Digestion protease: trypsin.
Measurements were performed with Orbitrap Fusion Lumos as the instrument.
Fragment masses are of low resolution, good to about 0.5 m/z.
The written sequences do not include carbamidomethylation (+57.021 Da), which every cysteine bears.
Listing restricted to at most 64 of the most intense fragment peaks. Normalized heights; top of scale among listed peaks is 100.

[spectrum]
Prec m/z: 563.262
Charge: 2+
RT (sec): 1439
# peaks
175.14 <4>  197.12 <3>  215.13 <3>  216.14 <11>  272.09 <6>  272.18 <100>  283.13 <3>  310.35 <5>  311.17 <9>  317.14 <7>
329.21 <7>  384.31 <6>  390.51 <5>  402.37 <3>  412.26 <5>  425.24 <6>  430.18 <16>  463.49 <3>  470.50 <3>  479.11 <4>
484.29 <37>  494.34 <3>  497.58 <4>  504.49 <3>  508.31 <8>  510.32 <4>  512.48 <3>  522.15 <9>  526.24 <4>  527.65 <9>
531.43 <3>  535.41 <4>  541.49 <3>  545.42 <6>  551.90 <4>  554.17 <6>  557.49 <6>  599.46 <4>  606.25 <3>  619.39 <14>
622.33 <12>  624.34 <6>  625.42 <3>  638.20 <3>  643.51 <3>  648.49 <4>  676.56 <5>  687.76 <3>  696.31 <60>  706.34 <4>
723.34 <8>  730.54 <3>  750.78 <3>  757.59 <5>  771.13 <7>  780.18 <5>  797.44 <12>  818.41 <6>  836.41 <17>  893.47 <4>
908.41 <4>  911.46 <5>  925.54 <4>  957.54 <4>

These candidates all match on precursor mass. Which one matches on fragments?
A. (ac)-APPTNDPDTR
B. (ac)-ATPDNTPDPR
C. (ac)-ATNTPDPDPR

Which one? C, (ac)-ATNTPDPDPR. The b and y ion matches total 3 for A, 6 for B and 11 for C.

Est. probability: 0.99
Fragment ions: 175.14 = y1 | 197.12 = b2-18 | 215.13 = b2 | 272.18 = y2 | 311.17 = b3-18 | 329.21 = b3 | 412.26 = b4-18 | 430.18 = b4 | 484.29 = y4 | 510.32 = b5-17 | 624.34 = b6-18 | 696.31 = y6 | 797.44 = y7 | 836.41 = b8-18 | 893.47 = y8-18 | 911.46 = y8